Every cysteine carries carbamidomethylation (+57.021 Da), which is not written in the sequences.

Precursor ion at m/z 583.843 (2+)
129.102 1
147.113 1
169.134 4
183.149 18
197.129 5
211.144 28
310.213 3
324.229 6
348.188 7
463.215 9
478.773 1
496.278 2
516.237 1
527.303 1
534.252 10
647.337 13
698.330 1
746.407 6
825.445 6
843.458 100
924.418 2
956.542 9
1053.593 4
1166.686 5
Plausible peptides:
#1 LPLKPDINEK	fair, 65%
#2 LPLPKDINEK	speculative, 25%
The order of two neighbouring residues is in doubt.
What each peak is, assuming the first:
129.102 1 y1-H2O
147.113 1 y1
169.134 4 ?
183.149 18 a2
197.129 5 ?
211.144 28 b2
310.213 3 ?
324.229 6 b3
348.188 7 ?
463.215 9 ?
478.773 1 y8(2+)
496.278 2 ?
516.237 1 ?
527.303 1 y9(2+)
534.252 10 ?
647.337 13 ?
698.330 1 y6-NH3
746.407 6 ?
825.445 6 y7-H2O
843.458 100 y7
924.418 2 ?
956.542 9 y8
1053.593 4 y9
1166.686 5 prec

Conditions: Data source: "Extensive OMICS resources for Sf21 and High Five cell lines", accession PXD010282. Organisms in this study: Spodoptera frugiperda and Trichoplusia ni. Sample conditions: strain: High Five; material: cells; extract: tryptic peptides, high pH reversed-phase prefractionated; method: MaxQuant Andromeda peak list, HCD FTMS. The digest was prepared with trypsin. The software merged each recognised isotope cluster into one peak at charge 1.